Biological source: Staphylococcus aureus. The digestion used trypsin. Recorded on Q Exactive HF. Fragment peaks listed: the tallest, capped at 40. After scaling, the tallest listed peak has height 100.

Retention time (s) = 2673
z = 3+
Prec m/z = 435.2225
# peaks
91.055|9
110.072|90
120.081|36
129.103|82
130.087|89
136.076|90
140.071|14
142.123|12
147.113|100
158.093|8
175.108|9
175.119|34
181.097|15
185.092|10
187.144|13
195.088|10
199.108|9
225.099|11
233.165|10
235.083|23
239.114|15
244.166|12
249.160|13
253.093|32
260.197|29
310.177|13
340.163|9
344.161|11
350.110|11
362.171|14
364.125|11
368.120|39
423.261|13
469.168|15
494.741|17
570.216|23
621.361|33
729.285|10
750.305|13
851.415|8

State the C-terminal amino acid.
Lysine (K).

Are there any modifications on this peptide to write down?
None.

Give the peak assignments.
147.113: y1 | 110.072: Imm-H | 136.076: Imm-Y | 130.087: y1-NH3 | 129.103: y1-H2O | 368.120: int. HDD | 621.361: y5 | 253.093: int. HD | 260.197: y2 | 494.741: y8++ | 469.168: int. THDD | 181.097: int. PT-H2O | 239.114: int. TH | 362.171: int. PTY | 423.261: y3 | 187.144: a2 | 225.099: int. HD-CO | 344.161: int. PTY-H2O | 340.163: int. TTH | 199.108: int. PT | 851.415: y7

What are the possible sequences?
ITTHDDPTYIK
Estimated probability: 99%
Lower-ranked matches: nothing close